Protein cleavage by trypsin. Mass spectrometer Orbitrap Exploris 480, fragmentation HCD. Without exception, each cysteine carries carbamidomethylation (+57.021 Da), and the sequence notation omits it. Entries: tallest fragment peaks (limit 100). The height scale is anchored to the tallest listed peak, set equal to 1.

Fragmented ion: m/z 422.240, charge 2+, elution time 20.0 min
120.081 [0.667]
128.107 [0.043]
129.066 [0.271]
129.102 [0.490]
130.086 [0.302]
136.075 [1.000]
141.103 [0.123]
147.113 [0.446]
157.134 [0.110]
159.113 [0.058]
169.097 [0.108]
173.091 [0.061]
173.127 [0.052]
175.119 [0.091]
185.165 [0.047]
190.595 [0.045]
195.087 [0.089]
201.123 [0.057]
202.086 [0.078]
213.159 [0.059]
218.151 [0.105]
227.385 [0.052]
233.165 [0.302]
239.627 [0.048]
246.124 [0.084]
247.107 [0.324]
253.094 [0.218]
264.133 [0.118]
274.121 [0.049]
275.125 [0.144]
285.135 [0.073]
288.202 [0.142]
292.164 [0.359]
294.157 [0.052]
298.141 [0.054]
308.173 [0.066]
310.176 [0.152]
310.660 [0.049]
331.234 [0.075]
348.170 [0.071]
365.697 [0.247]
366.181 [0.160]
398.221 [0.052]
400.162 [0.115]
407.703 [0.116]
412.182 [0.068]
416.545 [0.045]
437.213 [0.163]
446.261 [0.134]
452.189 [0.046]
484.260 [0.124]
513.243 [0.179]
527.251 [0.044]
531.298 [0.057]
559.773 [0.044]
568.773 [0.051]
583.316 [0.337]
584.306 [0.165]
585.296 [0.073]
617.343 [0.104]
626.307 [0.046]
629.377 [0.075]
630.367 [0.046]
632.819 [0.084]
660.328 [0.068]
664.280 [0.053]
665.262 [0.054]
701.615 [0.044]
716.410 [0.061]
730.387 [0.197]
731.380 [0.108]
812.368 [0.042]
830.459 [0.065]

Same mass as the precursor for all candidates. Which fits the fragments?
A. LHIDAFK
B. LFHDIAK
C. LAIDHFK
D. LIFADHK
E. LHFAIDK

B, which is LFHDIAK. Number of matched b and y ions: 3 for A, 10 for B, 3 for C, 3 for D and 5 for E.

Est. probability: 0.99
Fragment annotation:
120.081	imm F
129.102	y1-H2O+
130.086	y1-NH3+
147.113	y1+
201.123	y2-NH3+
218.151	y2+
233.165	a2+
292.164	y5++
331.234	y3+
365.697	y6++
398.221	b3+
400.162	internal FHD
437.213	internal HDIA
446.261	y4+
513.243	b4+
583.316	y5+
730.387	y6+